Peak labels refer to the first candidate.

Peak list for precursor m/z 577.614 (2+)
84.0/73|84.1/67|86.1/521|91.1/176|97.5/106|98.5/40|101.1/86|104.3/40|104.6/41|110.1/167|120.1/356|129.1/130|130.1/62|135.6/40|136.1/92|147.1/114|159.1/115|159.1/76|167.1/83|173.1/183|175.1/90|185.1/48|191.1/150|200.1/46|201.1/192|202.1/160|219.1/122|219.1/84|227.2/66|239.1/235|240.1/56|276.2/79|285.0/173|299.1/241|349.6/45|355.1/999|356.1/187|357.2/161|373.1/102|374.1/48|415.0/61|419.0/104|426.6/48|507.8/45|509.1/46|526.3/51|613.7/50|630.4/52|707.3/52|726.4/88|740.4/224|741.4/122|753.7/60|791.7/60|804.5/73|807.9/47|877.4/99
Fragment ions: none
Proposed sequence: unknown

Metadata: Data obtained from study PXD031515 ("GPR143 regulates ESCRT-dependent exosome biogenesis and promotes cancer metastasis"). The sample comes from Homo sapiens. Instrument | Q Exactive. MS2 resolution: low (0.5 m/z tolerance).